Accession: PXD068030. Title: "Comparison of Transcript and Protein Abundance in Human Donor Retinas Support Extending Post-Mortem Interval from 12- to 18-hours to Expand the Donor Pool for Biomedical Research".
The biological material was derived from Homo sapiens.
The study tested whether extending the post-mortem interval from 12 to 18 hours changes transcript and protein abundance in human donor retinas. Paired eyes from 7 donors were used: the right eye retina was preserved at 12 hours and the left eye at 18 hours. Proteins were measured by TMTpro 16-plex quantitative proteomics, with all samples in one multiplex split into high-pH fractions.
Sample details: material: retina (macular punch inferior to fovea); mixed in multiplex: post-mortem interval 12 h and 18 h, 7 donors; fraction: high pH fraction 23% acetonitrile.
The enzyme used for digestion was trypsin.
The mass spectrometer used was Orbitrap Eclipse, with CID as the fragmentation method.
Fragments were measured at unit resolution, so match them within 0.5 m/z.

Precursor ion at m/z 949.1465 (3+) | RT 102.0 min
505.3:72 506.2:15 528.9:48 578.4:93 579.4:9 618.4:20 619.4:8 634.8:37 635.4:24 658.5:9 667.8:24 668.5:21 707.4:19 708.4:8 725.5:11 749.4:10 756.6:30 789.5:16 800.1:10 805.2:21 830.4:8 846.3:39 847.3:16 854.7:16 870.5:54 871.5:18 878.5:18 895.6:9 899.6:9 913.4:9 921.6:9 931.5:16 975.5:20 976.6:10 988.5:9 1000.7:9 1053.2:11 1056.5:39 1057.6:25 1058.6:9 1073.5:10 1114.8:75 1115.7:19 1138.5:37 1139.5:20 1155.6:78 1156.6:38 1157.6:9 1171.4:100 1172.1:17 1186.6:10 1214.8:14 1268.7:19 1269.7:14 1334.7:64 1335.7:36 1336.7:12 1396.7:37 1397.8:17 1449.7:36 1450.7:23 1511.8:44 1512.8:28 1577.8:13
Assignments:
505.3,y4
618.4,y5
975.5,y8
1138.5,y9
1334.7,y11
667.8,y11++
1449.7,y12
725.5,y12++
1577.8,y13
789.5,y13++
895.6,y15++
988.5,y16++
707.4,b4
870.5,b5
1056.5,b6
528.9,b6++
1155.6,b7
578.4,b7++
1268.7,b8
1396.7,b9
1511.8,b10
756.6,b10++
805.2,b11++
854.7,b12++
1000.7,b14++
1114.8,b16++
1171.4,b17++
1214.8,b18++
846.3,y7 or y14++
506.2,y4 13C
708.4,b4 13C
871.5,b5 13C
976.6,y8 13C
1057.6,b6 13C
1139.5,y9 13C
1156.6,b7 13C
1269.7,b8 13C
1335.7,y11 13C
1397.8,b9 13C
1450.7,y12 13C
1512.8,b10 13C
Sequence: [TMTpro]-TSDVYWVLQDPVYEDLLSENR, 99%
Theoretical neutral mass: 2844.4142 Da; Precursor error: +1.2 ppm; Bonds covered: 14 of 20; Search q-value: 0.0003; Protein's organism: Homo sapiens; Precursor neutral mass: 2844.418 Da